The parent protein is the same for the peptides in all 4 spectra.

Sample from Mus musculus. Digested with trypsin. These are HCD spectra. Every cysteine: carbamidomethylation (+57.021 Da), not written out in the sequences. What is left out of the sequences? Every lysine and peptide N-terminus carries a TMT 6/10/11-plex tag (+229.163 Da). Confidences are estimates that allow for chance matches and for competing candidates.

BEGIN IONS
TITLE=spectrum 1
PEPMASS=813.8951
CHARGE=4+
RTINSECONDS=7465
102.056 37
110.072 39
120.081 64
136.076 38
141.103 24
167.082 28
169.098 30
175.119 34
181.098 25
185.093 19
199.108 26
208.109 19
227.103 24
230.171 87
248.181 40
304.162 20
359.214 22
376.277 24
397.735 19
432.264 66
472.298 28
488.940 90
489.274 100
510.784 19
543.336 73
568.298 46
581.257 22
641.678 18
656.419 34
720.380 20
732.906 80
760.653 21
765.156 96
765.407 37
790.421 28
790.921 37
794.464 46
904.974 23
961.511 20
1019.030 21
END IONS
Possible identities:
* ELALS(+79.97)S(+79.97)PEDLTQDFEELKREER (high, 99%)
Fragment ions:
| m/z | ion |
|---|---|
| 102.056 | Imm-E |
| 120.081 | Imm-F |
| 175.119 | y1 |
| 230.171 | tag ion |
| 304.162 | y2 |
| 359.214 | b1 |
| 472.298 | b2 |
| 488.940 | y9^3 |
| 489.274 | y9^3+i |
| 543.336 | b3 |
| 656.419 | b4 |
| 732.906 | y9^2 |
| 790.421 | y10^2 |
| 790.921 | y10^2+i |
| 904.974 | y12^2 |
| 961.511 | y13^2 |
| 1019.030 | y14^2 |

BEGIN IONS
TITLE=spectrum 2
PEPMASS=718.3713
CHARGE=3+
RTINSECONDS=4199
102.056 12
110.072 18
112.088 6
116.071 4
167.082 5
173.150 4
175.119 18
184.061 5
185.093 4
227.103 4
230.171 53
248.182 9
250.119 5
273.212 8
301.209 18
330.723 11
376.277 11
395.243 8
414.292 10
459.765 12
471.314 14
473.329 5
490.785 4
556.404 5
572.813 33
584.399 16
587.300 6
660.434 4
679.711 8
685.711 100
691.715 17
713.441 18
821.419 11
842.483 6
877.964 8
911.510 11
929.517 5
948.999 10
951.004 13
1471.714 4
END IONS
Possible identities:
* ALGLEES(+79.97)PEEEGKAR (high, 99%)
Fragment ions:
| m/z | ion |
|---|---|
| 102.056 | Imm-E |
| 112.088 | Imm-R-NH3 |
| 175.119 | y1 |
| 227.103 | internal-PE |
| 230.171 | tag ion |
| 273.212 | a1 |
| 301.209 | b1 |
| 330.723 | y4^2 |
| 395.243 | y5^2 |
| 414.292 | b2 |
| 459.765 | y6^2 |
| 471.314 | b3 |
| 556.404 | a4 |
| 572.813 | y8^2 |
| 584.399 | b4 |
| 660.434 | y4 |
| 685.711 | parent-H3PO4^3 |
| 713.441 | b5 |
| 821.419 | y13-H3PO4^2 |
| 842.483 | b6 |
| 877.964 | y14-H3PO4^2 |
| 911.510 | b7-H3PO4 |
| 1471.714 | y11-H3PO4 |

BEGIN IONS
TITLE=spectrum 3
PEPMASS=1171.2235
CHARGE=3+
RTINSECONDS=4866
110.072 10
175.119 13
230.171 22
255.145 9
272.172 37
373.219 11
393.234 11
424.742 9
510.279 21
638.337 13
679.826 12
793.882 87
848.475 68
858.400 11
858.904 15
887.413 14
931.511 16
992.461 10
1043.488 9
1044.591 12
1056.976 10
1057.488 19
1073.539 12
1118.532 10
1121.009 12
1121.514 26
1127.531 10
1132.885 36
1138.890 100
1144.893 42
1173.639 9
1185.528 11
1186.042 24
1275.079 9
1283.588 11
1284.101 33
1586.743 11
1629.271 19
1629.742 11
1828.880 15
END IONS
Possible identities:
* YSEERESTFLDEGPNEQEIT(+79.97)PLQHTPR (high, 99%)
Fragment ions:
| m/z | ion |
|---|---|
| 110.072 | Imm-H |
| 175.119 | y1 |
| 230.171 | tag ion |
| 255.145 | y2-NH3 |
| 272.172 | y2 |
| 373.219 | y3 |
| 393.234 | b1 |
| 424.742 | y7^2 |
| 510.279 | y4 |
| 638.337 | y5 |
| 679.826 | b9^2 |
| 793.882 | b11^2 |
| 848.475 | y7 |
| 858.400 | b12^2 |
| 858.904 | b12^2+i |
| 931.511 | y8-H3PO4 |
| 992.461 | b15^2 |
| 1044.591 | y9-H3PO4 |
| 1056.976 | b16^2 |
| 1121.009 | b17^2 |
| 1121.514 | b17^2+i |
| 1173.639 | y10-H3PO4 |
| 1185.528 | b18^2 |
| 1283.588 | b20-H3PO4^2 |
| 1586.743 | b11 |

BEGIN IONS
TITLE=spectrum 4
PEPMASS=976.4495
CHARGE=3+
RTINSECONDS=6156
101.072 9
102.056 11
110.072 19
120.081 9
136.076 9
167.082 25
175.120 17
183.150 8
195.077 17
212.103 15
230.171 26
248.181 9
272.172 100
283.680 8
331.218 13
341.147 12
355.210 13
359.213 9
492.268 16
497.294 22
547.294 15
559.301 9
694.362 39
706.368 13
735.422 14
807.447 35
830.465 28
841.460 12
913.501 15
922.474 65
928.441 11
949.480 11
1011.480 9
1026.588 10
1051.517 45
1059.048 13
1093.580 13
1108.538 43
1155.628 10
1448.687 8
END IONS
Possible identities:
* ESTFLDEGPNEQEIT(+79.97)PLQHT(+79.97)PR (high, 99%)
Fragment ions:
| m/z | ion |
|---|---|
| 101.072 | Imm-Q |
| 102.056 | Imm-E |
| 110.072 | Imm-H |
| 120.081 | Imm-F |
| 175.120 | y1 |
| 212.103 | internal-PN |
| 230.171 | tag ion |
| 272.172 | y2 |
| 331.218 | a1 |
| 341.147 | internal-PNE |
| 355.210 | y3-H3PO4 |
| 359.213 | b1 |
| 492.268 | y4-H3PO4 |
| 547.294 | b3 |
| 694.362 | b4 |
| 807.447 | b5 |
| 830.465 | y7-H3PO4 |
| 922.474 | b6 |
| 928.441 | y7 |
| 1011.480 | y8-H3PO4 |
| 1051.517 | b7 |
| 1108.538 | b8 |
| 1448.687 | b11 |

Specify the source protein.
Microtubule-associated protein 1A (Map1a, Q9QYR6).